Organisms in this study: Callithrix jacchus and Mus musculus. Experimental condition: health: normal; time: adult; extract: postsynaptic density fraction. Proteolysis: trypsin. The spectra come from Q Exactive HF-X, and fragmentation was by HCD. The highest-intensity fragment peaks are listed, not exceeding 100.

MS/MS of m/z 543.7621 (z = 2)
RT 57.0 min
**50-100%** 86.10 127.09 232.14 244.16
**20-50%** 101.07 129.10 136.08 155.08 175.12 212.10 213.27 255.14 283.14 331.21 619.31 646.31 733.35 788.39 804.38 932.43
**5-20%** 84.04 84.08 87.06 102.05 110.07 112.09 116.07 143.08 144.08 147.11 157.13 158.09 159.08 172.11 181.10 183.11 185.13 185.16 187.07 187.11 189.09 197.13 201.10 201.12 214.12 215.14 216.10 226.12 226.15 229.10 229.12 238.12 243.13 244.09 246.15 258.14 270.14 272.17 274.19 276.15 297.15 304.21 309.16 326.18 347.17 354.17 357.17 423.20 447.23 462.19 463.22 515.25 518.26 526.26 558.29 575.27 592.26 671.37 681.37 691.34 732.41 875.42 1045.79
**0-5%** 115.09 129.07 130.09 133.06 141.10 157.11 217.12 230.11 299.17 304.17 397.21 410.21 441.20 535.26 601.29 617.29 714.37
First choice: GPGAASALDDGR (0.99)
Error: -0.5 ppm; Protein match: AP-2 complex subunit alpha (AP2A1, A0A5K1UK04); Position in protein: 621-632; Protein's organism: Callithrix jacchus; Neutral mass: 1085.510 Da
Peak labels: 175.12 -> y1; 232.14 -> y2; 347.17 -> y3; 462.19 -> y4; 575.27 -> y5; 646.31 -> y6; 733.35 -> y7; 804.38 -> y8; 875.42 -> y9; 932.43 -> y10; 515.25 -> y11++; 155.08 -> b2; 212.10 -> b3; 283.14 -> b4; 354.17 -> b5; 441.20 -> b6; 157.11 -> y1-H2O; 158.09 -> y1-NH3; 423.20 -> b6-H2O; 127.09 -> a2; 255.14 -> a4; 326.18 -> a5; 226.12 -> internal PGA; 230.11 -> internal AAS; 86.10 -> Imm-L/I; 112.09 -> Imm-R-NH3